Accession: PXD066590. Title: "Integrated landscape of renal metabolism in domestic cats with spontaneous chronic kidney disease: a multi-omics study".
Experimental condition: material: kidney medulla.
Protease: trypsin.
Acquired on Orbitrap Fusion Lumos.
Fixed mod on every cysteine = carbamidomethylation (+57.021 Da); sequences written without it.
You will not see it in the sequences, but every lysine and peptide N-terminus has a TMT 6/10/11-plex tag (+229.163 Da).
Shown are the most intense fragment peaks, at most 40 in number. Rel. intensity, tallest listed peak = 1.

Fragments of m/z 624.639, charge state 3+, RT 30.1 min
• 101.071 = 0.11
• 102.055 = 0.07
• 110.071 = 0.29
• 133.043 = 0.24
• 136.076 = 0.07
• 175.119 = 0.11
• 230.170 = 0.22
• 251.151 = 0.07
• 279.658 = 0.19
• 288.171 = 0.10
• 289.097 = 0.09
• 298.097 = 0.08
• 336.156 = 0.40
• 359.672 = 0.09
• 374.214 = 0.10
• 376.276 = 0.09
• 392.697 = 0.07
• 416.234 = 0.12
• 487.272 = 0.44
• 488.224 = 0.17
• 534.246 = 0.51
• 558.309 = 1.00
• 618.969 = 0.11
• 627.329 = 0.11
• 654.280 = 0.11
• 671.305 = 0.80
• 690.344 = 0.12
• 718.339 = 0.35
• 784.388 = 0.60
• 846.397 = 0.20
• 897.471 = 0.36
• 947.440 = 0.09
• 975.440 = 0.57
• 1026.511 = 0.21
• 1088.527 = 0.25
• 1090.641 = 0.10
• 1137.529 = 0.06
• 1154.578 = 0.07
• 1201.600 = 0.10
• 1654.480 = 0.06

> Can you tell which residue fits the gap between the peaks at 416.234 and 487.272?
Gap of 71.038 observed, consistent with residue mass 71.037 for alanine (A).

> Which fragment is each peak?
175.119 is y1 +R | 374.214 is y3 +AQ | 534.246 is y4 +C | 671.305 is y5 +H | 336.156 is y5^2+ | 784.388 is y6 +L | 392.697 is y6^2+ | 897.471 is y7 +L | 1026.511 is y8 +E | 1154.578 is y9 +Q | 416.234 is b2 +GE | 487.272 is b3 +A | 558.309 is b4 +A | 718.339 is b5 +C | 846.397 is b6 +Q | 975.440 is b7 +E | 1088.527 is b8 +L | 1201.600 is b9 +L | 654.280 is y5-17 | 690.344 is a5 | 947.440 is a7 | 618.969 is parent-17^3+ | 251.151 is int. LH | 289.097 is int. CQ | 298.097 is int. HC | 101.071 is Q immonium | 102.055 is E immonium | 110.071 is H immonium | 133.043 is C(cam) immonium | 230.170 is cleaved tag

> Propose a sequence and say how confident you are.
GEAACQELLHCAQR, probability 99%

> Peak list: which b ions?
b2, b3, b4, b5, b6, b7, b8 and b9.

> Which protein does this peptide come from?
CARD domain-containing protein (NOL3, A0ABI7W7I4), residues 86 to 99.

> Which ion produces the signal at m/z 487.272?
m/z 487.272, ion b3, the first 3 residues (GEA), charge 1+.

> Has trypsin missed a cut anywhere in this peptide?
No, none.